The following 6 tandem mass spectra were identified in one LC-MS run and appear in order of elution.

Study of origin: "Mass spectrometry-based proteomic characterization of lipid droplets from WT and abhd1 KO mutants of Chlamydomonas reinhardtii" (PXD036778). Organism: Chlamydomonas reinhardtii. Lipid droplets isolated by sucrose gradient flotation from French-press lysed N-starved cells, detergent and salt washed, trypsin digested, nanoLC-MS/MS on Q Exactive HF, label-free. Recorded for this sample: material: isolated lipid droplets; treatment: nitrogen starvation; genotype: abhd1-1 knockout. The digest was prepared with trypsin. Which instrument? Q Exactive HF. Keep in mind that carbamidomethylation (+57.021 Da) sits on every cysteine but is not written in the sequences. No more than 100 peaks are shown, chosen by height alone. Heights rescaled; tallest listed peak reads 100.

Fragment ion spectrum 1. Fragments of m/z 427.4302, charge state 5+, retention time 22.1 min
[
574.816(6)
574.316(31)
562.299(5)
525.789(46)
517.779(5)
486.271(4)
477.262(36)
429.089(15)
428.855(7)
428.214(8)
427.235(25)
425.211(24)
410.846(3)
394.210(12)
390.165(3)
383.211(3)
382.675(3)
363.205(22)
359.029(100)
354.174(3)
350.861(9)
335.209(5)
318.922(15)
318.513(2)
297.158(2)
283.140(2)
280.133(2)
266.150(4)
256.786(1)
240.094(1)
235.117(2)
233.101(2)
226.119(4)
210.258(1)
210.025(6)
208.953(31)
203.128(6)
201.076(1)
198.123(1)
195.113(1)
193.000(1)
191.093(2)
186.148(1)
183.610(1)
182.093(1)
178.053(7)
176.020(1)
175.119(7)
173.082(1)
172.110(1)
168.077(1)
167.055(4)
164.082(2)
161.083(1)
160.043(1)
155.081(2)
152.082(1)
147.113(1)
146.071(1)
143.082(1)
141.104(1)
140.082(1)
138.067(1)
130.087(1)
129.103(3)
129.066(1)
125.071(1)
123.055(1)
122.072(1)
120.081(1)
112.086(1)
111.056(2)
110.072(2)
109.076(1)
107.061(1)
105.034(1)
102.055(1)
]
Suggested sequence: QAPPPAPQGAAPPPHHGPPRR 90%
Elemental formula: C95H145N33O24; Calculated monoisotopic mass: 2132.1140 Da; Mass error: +0.3 ppm; Cleavages seen: 7 of 20; Species: Chlamydomonas reinhardtii
Fragment assignments: 175.119 (y_1); 477.262 (y_8++); 318.513 (y_8+++); 525.789 (y_9++); 350.861 (y_9+++); 574.316 (y_10++); 383.211 (y_10+++); 297.158 (b_3); 394.210 (b_4); 562.299 (b_6); 182.093 (b_2-H2O); 280.133 (b_3-NH3); 172.110 (a_2); 266.150 (int(APP)); 283.140 (int(PQG)); 363.205 (int(APPP)); 425.211 (int(PQGAA)); 110.072 (Imm-H); 112.086 (Imm-R-NH3); 574.816 (y_10++ isotope)

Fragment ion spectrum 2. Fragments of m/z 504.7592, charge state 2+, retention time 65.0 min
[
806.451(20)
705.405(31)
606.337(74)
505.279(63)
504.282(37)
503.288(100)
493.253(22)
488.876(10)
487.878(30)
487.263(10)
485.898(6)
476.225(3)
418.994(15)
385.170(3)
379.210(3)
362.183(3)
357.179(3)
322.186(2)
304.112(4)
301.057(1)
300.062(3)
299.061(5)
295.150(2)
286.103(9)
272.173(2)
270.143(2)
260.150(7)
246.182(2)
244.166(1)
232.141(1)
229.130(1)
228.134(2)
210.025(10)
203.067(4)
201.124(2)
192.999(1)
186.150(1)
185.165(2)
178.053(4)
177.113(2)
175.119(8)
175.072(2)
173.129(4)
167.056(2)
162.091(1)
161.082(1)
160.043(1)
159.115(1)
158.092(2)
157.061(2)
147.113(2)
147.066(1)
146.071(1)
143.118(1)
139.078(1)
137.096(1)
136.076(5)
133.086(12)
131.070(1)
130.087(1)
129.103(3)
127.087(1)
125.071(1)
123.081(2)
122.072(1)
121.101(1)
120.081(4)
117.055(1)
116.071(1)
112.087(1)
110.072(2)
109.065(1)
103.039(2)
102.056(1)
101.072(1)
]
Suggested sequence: SDTVLNFGR 99%
Elemental formula: C43H69N13O15; Calculated monoisotopic mass: 1007.5036 Da; Mass error: +0.2 ppm; Cleavages seen: 7 of 8; Species: Chlamydomonas reinhardtii
Fragment assignments: 175.119 (y_1); 232.141 (y_2); 379.210 (y_3); 493.253 (y_4); 606.337 (y_5); 705.405 (y_6); 806.451 (y_7); 203.067 (b_2); 304.112 (b_3); 158.092 (y_1-NH3); 362.183 (y_3-NH3); 476.225 (y_4-NH3); 286.103 (b_3-H2O); 385.170 (b_4-H2O); 175.072 (a_2); 173.129 (int(TV-CO)); 201.124 (int(TV)); 228.134 (int(LN)); 112.087 (Imm-R-NH3); 120.081 (Imm-F)

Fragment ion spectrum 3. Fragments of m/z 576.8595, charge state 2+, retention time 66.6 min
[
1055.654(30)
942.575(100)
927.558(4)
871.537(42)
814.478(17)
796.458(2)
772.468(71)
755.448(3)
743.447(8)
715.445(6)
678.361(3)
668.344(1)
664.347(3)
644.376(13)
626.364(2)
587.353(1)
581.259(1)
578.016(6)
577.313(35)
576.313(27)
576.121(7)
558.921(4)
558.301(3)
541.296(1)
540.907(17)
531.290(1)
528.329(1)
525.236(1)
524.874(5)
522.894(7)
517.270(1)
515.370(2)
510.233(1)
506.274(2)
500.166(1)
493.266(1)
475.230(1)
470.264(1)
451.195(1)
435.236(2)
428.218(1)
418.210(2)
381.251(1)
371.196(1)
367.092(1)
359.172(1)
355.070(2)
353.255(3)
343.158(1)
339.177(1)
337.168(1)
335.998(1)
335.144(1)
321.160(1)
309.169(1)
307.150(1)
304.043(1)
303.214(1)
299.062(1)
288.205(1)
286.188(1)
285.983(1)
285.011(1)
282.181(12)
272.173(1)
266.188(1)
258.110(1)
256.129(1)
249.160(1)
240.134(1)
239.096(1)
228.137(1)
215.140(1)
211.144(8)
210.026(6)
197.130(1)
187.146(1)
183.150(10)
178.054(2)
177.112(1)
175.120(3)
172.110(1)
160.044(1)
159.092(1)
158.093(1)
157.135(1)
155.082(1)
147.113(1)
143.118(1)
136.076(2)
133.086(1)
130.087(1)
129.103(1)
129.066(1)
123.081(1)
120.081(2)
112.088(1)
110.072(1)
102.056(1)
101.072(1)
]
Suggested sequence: IPAVQEIVRK 90%
Elemental formula: C52H93N15O14; Calculated monoisotopic mass: 1151.7026 Da; Mass error: +1.6 ppm; Cleavages seen: 6 of 9
Fragment assignments: 147.113 (y_1); 303.214 (y_2); 515.370 (y_4); 772.468 (y_6); 871.537 (y_7); 942.575 (y_8); 211.144 (b_2); 282.181 (b_3); 381.251 (b_4); 129.103 (y_1-H2O); 130.087 (y_1-NH3); 286.188 (y_2-NH3); 755.448 (y_6-NH3); 183.150 (a_2); 353.255 (a_4); 228.137 (int(VQ)); 258.110 (int(QE)); 371.196 (int(QEI)); 428.218 (int(AVQE)); 470.264 (int(VQEI)); 101.072 (Imm-Q); 102.056 (Imm-E); 112.088 (Imm-R-NH3)

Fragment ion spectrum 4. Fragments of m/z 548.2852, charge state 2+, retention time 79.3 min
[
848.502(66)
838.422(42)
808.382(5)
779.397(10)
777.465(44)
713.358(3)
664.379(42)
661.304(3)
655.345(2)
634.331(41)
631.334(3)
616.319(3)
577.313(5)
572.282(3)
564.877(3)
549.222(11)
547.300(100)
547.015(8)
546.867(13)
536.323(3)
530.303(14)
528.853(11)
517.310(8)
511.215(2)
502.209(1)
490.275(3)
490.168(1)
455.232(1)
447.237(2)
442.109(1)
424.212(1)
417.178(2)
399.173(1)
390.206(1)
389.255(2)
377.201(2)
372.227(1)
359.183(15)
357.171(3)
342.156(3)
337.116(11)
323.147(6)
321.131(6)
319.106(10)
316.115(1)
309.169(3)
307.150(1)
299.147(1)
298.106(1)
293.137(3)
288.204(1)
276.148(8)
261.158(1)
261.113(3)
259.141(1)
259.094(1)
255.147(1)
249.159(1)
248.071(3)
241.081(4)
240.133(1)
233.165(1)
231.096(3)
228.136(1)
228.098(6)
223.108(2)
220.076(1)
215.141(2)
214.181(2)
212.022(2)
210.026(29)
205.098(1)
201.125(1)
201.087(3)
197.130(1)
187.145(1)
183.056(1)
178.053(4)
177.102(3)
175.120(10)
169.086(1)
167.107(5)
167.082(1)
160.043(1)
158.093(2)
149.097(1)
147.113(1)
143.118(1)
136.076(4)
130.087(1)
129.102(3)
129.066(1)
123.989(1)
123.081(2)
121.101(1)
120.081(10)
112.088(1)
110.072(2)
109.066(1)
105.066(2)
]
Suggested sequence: SCALFQITR 99%
Elemental formula: C47H78N14O14S; Calculated monoisotopic mass: 1094.5543 Da; Mass error: +1.4 ppm; Cleavages seen: 6 of 8; Species: Chlamydomonas reinhardtii
Fragment assignments: 175.120 (y_1); 389.255 (y_3); 517.310 (y_4); 664.379 (y_5); 777.465 (y_6); 848.502 (y_7); 248.071 (b_2); 319.106 (b_3); 158.093 (y_1-NH3); 259.141 (y_2-NH3); 372.227 (y_3-NH3); 220.076 (a_2); 112.088 (Imm-R-NH3); 120.081 (Imm-F)

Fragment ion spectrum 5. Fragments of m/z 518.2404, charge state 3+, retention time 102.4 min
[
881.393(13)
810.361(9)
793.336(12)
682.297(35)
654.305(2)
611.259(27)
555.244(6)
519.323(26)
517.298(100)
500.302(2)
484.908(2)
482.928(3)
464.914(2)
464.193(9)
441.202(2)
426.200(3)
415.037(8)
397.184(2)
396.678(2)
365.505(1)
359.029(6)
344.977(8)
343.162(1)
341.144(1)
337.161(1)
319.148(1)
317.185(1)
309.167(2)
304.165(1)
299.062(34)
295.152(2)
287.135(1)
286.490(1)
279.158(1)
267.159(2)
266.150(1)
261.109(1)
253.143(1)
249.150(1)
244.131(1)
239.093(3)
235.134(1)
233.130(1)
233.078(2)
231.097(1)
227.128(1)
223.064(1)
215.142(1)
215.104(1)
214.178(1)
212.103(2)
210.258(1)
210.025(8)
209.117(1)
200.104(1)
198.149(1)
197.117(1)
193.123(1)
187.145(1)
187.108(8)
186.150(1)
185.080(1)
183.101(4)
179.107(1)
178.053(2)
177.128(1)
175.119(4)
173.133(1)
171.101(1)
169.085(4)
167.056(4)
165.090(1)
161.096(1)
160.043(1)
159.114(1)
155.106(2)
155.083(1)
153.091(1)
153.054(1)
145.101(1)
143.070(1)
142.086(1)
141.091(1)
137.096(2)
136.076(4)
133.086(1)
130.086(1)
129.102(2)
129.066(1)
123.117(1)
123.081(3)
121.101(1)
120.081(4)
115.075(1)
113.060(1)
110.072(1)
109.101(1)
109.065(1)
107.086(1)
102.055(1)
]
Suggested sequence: DVQTEVAQAFCER 99%
Elemental formula: C64H101N19O24S; Calculated monoisotopic mass: 1551.6988 Da; Mass error: +0.4 ppm; Cleavages seen: 9 of 12; Species: Chlamydomonas reinhardtii
Fragment assignments: 175.119 (y_1); 304.165 (y_2); 464.193 (y_3); 611.259 (y_4); 682.297 (y_5); 810.361 (y_6); 881.393 (y_7); 441.202 (y_7++); 215.104 (b_2); 343.162 (b_3); 287.135 (y_2-NH3); 793.336 (y_6-NH3); 396.678 (y_6-H2O++); 426.200 (b_4-H2O); 555.244 (b_5-H2O); 654.305 (b_6-H2O); 187.108 (a_2); 200.104 (int(AQ)); 231.097 (int(TE)); 102.055 (Imm-E); 120.081 (Imm-F)

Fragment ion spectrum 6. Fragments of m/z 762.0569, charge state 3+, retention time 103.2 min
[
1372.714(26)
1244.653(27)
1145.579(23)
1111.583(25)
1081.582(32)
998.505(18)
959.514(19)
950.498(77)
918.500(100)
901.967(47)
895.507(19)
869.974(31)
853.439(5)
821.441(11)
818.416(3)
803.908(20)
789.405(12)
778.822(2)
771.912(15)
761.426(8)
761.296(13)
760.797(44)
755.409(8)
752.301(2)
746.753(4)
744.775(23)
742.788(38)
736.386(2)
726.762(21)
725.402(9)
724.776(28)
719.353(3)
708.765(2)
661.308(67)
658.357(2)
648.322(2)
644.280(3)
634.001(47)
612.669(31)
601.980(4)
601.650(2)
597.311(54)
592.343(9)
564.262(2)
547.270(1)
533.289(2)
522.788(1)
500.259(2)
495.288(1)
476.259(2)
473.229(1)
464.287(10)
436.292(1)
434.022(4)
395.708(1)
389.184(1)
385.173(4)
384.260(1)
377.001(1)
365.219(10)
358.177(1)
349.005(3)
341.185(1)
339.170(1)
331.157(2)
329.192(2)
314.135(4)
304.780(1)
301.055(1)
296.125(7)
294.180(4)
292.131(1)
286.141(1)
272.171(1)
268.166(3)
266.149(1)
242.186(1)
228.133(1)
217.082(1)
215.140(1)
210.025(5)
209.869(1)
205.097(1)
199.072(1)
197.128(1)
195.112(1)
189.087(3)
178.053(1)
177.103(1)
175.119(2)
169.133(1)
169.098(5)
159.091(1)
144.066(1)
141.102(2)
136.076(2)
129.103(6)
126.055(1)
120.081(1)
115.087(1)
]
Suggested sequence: DTPAPPVAVQYWGLKPGANM[Oxidation]R 99%
Elemental formula: C103H158N28O29S; Calculated monoisotopic mass: 2283.1470 Da; Mass error: +0.8 ppm; Cleavages seen: 12 of 20; Species: Chlamydomonas reinhardtii
Fragment assignments: 175.119 (y_1); 564.262 (y_5); 661.308 (y_6); 331.157 (y_6++); 789.405 (y_7); 959.514 (y_9); 1145.579 (y_10); 803.908 (y_14++); 853.439 (y_15++); 901.967 (y_16++); 950.498 (y_17++); 217.082 (b_2); 314.135 (b_3); 385.173 (b_4); 500.259 (y_5-CH4SO); 597.311 (y_6-CH4SO); 644.280 (y_6-NH3); 725.402 (y_7-CH4SO); 895.507 (y_9-CH4SO); 1244.653 (y_11-CH4SO); 1372.714 (y_12-CH4SO); 771.912 (y_14-CH4SO++); 821.441 (y_15-CH4SO++); 869.974 (y_16-CH4SO++); 918.500 (y_17-CH4SO++); 199.072 (b_2-H2O); 296.125 (b_3-H2O); 189.087 (a_2); 286.141 (a_3); 266.149 (int(PAP)); 268.166 (int(PVA)); 294.180 (int(PPV)); 365.219 (int(APPV)); 464.287 (int(PPVAV)); 592.343 (int(PPVAVQ)); 658.357 (int(PVAVQY)); 136.076 (Imm-Y); 159.091 (Imm-W)